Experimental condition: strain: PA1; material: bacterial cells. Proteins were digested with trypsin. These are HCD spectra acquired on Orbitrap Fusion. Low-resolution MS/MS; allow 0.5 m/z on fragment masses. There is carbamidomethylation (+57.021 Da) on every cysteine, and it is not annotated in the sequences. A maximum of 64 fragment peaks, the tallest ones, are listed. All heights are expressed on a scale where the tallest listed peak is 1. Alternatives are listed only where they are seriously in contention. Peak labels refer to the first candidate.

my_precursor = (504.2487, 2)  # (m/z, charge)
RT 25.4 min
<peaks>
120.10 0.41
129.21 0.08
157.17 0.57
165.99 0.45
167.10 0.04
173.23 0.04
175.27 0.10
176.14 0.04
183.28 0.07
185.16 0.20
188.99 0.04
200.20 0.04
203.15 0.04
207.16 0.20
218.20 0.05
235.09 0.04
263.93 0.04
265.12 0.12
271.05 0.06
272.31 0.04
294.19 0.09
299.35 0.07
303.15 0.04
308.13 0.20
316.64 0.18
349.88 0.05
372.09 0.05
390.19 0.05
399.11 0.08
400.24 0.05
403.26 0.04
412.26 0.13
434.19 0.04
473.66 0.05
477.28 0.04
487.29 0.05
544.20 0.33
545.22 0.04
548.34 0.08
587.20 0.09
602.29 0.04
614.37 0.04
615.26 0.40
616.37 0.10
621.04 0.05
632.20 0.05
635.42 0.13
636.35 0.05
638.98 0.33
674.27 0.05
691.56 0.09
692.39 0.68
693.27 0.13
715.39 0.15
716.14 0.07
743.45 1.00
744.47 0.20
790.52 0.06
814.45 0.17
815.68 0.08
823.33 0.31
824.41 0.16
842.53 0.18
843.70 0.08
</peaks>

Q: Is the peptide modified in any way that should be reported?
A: No reportable modification.

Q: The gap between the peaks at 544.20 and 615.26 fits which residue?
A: That is a gap of 71.06, so it matches alanine (A) (residue mass 71.04).

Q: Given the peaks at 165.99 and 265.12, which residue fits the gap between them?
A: With a residue mass of 99.07, valine (V) matches the gap of 99.13.

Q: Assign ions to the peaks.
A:
165.99,y1
265.12,y2
271.05,b2
487.29,b4
544.20,b5
615.26,b6
308.13,b6++
743.45,b7
842.53,b8
129.21,a1
120.10,imm. F
545.22,b5 M+1
616.37,b6 M+1
744.47,b7 M+1
843.70,b8 M+1

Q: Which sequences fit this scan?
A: RNESGAQVF [99%]